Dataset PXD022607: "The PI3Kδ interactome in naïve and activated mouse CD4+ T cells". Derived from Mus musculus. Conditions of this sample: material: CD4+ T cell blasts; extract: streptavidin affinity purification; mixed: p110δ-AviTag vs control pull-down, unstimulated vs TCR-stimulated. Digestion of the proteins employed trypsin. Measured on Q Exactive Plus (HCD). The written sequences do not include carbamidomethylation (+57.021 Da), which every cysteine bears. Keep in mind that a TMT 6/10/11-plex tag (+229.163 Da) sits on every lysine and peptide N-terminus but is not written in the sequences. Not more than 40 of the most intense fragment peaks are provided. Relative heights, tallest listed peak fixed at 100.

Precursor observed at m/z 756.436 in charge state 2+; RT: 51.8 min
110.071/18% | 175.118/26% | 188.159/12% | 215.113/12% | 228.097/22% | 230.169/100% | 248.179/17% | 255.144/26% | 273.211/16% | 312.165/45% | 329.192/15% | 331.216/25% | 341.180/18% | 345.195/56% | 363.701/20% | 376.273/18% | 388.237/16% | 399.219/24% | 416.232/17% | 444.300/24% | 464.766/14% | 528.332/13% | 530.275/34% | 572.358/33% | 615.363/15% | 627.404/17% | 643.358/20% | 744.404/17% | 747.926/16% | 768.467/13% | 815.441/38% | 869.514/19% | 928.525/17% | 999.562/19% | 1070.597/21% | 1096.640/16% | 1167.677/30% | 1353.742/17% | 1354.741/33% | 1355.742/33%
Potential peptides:
#1 DANLTALAAIGPR	99%
Modifications: only the fixed ones | Molecular formula: C63[13C]4H115N18[15N]O20 | Calculated monoisotopic mass: 1510.8670 Da | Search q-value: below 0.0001
Explained peaks:
y1: 175.118
cleaved tag: 230.169
y2-17: 255.144
y3-17: 312.165
y3: 329.192
b1: 345.195
a2: 388.237
b2: 416.232
b3: 530.275
a4: 615.363
b4: 643.358
b5: 744.404
parent-17^2+: 747.926
y8: 768.467
b6: 815.441
y9: 869.514
b7: 928.525
b8: 999.562
b9: 1070.597
y11: 1096.640
y12: 1167.677